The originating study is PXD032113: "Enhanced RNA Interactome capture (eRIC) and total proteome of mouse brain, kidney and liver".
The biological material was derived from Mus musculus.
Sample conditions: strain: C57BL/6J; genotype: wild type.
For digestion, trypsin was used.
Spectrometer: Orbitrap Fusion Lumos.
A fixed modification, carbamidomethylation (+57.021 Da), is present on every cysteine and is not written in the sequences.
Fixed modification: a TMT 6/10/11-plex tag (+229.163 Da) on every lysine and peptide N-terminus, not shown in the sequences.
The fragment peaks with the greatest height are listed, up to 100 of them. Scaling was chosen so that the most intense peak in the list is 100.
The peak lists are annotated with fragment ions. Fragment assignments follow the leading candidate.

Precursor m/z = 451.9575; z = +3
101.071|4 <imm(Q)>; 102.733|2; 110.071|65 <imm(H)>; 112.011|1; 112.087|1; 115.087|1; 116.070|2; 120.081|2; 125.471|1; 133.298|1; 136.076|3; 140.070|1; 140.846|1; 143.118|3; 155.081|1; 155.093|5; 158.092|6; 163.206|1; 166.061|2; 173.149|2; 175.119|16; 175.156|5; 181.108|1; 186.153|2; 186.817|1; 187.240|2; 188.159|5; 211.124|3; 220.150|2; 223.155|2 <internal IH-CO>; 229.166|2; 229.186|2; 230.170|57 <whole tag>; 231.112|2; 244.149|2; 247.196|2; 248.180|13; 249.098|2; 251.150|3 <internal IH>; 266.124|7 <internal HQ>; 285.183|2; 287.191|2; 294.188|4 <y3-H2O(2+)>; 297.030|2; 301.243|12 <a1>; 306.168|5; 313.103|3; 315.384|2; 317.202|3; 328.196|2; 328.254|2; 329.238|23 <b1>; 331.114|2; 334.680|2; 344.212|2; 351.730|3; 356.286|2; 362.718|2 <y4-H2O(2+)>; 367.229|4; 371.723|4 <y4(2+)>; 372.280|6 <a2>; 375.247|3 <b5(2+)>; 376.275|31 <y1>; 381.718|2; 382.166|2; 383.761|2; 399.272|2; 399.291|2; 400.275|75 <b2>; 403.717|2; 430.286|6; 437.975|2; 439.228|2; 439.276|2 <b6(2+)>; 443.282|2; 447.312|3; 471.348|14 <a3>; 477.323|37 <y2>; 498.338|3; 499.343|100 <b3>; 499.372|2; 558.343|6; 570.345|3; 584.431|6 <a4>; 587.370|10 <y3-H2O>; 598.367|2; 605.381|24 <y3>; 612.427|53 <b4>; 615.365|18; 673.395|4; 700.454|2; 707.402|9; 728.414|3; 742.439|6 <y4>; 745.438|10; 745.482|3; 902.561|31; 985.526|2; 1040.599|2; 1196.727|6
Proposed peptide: VAVIHQTK [secure]
Modified residues: only the fixed ones | Molecular formula: C56[13C]8H110N14[15N]2O15 | Bond coverage: 7 of 7 | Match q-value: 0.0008 | Stretches of unproven order: none